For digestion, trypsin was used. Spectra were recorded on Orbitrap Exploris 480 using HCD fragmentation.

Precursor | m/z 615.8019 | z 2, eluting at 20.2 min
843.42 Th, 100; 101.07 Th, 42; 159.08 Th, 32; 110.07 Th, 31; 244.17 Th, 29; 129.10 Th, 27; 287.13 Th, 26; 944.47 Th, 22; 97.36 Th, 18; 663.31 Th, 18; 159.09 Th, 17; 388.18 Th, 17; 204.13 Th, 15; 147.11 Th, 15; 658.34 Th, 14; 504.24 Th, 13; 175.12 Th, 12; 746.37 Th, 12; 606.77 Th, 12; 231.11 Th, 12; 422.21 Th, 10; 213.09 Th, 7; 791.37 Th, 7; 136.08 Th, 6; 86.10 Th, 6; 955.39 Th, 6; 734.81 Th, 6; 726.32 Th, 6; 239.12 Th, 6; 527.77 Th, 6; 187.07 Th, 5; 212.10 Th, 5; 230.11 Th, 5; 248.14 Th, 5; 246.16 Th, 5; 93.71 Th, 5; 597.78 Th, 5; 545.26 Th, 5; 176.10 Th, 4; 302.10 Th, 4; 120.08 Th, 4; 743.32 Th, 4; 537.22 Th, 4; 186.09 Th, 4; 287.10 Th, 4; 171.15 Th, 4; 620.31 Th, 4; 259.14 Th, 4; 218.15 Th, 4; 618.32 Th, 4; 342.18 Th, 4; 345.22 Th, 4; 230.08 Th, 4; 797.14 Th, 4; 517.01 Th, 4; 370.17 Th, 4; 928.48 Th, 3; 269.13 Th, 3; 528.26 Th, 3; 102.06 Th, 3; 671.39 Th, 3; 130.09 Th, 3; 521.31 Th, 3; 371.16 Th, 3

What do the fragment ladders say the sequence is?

Precursor (2+) at m/z 615.8019: neutral mass 1229.589 Da.

The y-ion series, read from the C-terminus, with a start of 19.018 (water plus a proton):
y1 175.12: +156.10 = R
y2 246.16: +71.04 = A
y4 504.24: +258.08 = possibly E + E
y6 746.37: +242.13 = possibly E + L/I, or K + N
y7 843.42: +97.05 = P
y8 944.47: +101.05 = T
The gap from the last y ion to the whole peptide (MH+) is 286.13, which corresponds to residues left unassigned

b series from the N-terminal end, starting value H+ (1.007):
b2 159.08: +158.07 = possibly A + S, or G + T
b3 287.13: +128.05 = Q
b4 388.18: +101.05 = T

These singly charged ions give only part of the sequence: [gap 158.07]QTP[gap 242.13][gap 258.08]AR.

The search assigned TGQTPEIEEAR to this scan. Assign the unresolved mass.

TG accounts for the 158.07 gap (calc. 158.069).
EI accounts for the 242.13 gap (calc. 242.127).
EE accounts for the 258.08 gap (calc. 258.085).
Its calculated mass is 1229.589 Da, and the precursor gives 1229.589.

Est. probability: 99%
Explained peaks:
86.10: immonium L/I
101.07: immonium Q
102.06: immonium E
159.08: b2
175.12: y1
186.09: internal-GQ
212.10: internal-QT-H2O
230.11: internal-QT
246.16: y2
259.14: a3
269.13: b3-H2O
287.13: b3
370.17: b4-H2O
371.16: b4-NH3
388.18: b4
422.21: y7++
504.24: y4
527.77: y9-H2O++
528.26: y9-NH3++
746.37: y6
843.42: y7
944.47: y8